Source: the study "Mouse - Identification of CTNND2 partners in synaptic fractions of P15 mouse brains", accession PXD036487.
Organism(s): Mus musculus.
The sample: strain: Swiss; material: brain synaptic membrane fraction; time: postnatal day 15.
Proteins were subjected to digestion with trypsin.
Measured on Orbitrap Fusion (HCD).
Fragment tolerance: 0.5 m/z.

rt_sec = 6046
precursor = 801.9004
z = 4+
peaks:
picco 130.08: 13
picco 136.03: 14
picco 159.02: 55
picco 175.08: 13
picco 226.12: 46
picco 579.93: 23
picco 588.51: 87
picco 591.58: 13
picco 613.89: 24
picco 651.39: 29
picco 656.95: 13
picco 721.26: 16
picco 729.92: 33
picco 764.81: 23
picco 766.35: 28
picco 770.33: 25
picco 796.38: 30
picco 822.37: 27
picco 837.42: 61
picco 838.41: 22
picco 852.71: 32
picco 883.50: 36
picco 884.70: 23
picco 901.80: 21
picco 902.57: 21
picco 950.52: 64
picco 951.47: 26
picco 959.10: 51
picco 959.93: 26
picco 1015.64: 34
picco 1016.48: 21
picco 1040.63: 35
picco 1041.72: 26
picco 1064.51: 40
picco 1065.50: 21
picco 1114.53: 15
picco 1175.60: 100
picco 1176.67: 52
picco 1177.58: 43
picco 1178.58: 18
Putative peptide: KHLDYLIQCTNEMNVNIPQLADSLFER
Chance of being right: 99%
Modifications: none
Molecular formula: C140H222N38O44S2
Error: -0.6 ppm
Intensity explained: 64%
Bonds covered: 15 of 26
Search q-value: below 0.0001
Protein match: Phosphatidylinositol-binding clathrin assembly protein (Picalm, Q7M6Y3)
Protein positions: 40-66
Neutral mass: 3203.572 Da
Fragment ions: 1175.60 y10, 588.51 y10²⁺, 950.52 y8, 837.42 y7, 1176.67 y10 13C, 959.10 b16²⁺, 226.12 y3²⁺, 1064.51 b18²⁺, 883.50 b7, 1015.64 b17²⁺, 729.92 b12²⁺, 852.71 b14²⁺, 651.39 y5, 766.35 y6, 951.47 y8 13C, 770.33 b6, 838.41 y7 13C, 901.80 b15²⁺, 1114.53 b9, 136.03 imm Y, 175.08 y1